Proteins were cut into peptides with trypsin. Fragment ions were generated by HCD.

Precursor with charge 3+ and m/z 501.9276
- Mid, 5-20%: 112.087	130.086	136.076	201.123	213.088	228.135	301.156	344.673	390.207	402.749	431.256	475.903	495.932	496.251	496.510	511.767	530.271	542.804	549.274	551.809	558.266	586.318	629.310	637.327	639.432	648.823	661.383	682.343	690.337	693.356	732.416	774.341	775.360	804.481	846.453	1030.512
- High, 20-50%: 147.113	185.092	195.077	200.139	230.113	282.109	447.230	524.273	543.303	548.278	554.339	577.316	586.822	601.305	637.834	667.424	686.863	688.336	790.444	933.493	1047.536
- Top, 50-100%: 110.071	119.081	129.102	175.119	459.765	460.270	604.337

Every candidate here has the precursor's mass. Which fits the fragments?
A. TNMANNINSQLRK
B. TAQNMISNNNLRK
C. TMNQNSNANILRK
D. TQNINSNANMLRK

TQNINSNANMLRK, labeled D. Matching the b and y ions to the spectrum gives 1 for A, 2 for B, 1 for C and 9 for D.

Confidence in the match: 0.99
Fragment assignments: 112.087 [imm. R-NH3]; 129.102 [y_1-H2O]; 130.086 [y_1-NH3]; 147.113 [y_1]; 200.139 [y_3-NH3++]; 213.088 [b_2-NH3]; 230.113 [b_2]; 495.932 [p-H2O+++]; 496.251 [p-NH3+++]; 524.273 [y_9++]; 629.310 [y_11-NH3++]; 637.834 [y_11++]; 661.383 [y_5]; 693.356 [y_12-NH3++]; 732.416 [y_6]; 846.453 [y_7]; 933.493 [y_8]; 1030.512 [y_9-NH3]; 1047.536 [y_9]